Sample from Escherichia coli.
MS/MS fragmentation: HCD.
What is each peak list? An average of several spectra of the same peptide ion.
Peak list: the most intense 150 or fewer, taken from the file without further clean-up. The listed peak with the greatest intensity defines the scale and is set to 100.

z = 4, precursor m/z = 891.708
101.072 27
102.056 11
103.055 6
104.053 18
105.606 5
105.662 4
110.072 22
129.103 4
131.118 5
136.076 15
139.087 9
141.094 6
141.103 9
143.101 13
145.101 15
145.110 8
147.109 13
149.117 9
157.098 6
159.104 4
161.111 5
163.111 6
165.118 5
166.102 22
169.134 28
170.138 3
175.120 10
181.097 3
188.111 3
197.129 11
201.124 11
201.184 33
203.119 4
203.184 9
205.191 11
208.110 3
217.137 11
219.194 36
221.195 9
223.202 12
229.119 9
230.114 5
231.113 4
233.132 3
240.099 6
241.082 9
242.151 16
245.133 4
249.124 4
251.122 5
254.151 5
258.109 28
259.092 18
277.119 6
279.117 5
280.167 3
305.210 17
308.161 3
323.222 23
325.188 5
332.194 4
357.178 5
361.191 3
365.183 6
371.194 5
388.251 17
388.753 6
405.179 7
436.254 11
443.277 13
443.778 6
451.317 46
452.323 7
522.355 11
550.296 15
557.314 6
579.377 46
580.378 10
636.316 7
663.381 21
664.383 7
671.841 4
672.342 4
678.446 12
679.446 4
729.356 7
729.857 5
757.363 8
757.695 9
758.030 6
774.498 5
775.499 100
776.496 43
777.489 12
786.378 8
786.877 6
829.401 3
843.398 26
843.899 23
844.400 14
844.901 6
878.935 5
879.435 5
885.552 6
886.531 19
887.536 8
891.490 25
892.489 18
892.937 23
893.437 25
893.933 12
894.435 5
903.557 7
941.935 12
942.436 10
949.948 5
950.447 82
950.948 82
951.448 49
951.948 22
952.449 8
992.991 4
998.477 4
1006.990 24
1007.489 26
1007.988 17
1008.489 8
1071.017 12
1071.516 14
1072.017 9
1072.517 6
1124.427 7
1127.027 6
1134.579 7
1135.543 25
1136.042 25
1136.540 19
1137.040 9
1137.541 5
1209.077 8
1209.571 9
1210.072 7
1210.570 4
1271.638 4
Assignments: 451.317 -> y_1 | 522.355 -> y_2 | 579.377 -> y_3 | 678.446 -> y_4 | 775.499 -> y_5 | 388.251 -> y_5^2 | 903.557 -> y_6 | 436.254 -> b_1 | 550.296 -> b_2 | 663.381 -> b_3 | 1134.579 -> b_8 | 1271.638 -> b_9 | 636.316 -> b_9^2 | 671.841 -> b_10^2 | 729.356 -> b_11^2 | 786.378 -> b_12^2 | 843.398 -> b_13^2 | 950.447 -> b_15^2 | 1006.990 -> b_16^2 | 1071.017 -> b_17^2 | 1135.543 -> b_18^2 | 1209.077 -> b_19^2 | 886.531 -> y_6-NH3 | 941.935 -> b_15-NH3^2 | 998.477 -> b_16-NH3^2 | 1127.027 -> b_18-NH3^2 | 129.103 -> internal-VG-CO | 157.098 -> internal-VG | 169.134 -> internal-PV-CO | 197.129 -> internal-PV | 201.124 -> internal-IN[Deamidated]-CO | 217.137 -> internal-MI-CO | 229.119 -> internal-IN[Deamidated] | 230.114 -> internal-QE-CO | 240.099 -> internal-QE-H2O | 242.151 -> internal-IQ | 245.133 -> internal-MI | 249.124 -> internal-EF-CO | 251.122 -> internal-FM-CO | 254.151 -> internal-PVG | 258.109 -> internal-QE | 277.119 -> internal-EF | 279.117 -> internal-FM | 325.188 -> internal-QPV | 357.178 -> internal-DIQ | 371.194 -> internal-IQE | 405.179 -> internal-QEF | 101.072 -> immonium Q | 102.056 -> immonium E | 104.053 -> immonium M | 110.072 -> immonium H | 305.210 -> whole tag | 170.138 -> internal-PV-CO 13C | 388.753 -> y_5^2 13C | 452.323 -> y_1 13C | 580.378 -> y_3 13C | 664.383 -> b_3 13C | 672.342 -> b_10^2 13C | 679.446 -> y_4 13C | 729.857 -> b_11^2 13C | 776.496 -> y_5 13C | 777.489 -> y_5 13C2 | 786.877 -> b_12^2 13C | 843.899 -> b_13^2 13C | 844.400 -> b_13^2 13C2 | 844.901 -> b_13^2 13C3 | 887.536 -> y_6-NH3 13C | 942.436 -> b_15-NH3^2 13C | 950.948 -> b_15^2 13C | 951.448 -> b_15^2 13C2 | 951.948 -> b_15^2 13C3 | 1007.489 -> b_16^2 13C | 1007.988 -> b_16^2 13C2 | 1008.489 -> b_16^2 13C3 | 1071.516 -> b_17^2 13C | 1072.017 -> b_17^2 13C2 | 1072.517 -> b_17^2 13C3 | 1136.042 -> b_18^2 13C | 1136.540 -> b_18^2 13C2 | 1137.040 -> b_18^2 13C3 | 1209.571 -> b_19^2 13C | 1210.072 -> b_19^2 13C2 | 1210.570 -> b_19^2 13C3
Best hit: [iTRAQ8plex]-MNIIN[Deamidated]GGEHADNNVDIQEFMIQPVGAK[iTRAQ8plex]
Probability correct: 0.99
Modified residues: an iTRAQ 8-plex tag on the N-terminus, deamidation on N5 and an iTRAQ 8-plex tag on K27
Chemical formula: C140[13C]14H247N41[15N]2O49S2
Calculated mass: 3562.8010 Da
Intensity explained: 69%
Bond coverage: 20 of 26
Protein's organism: Escherichia coli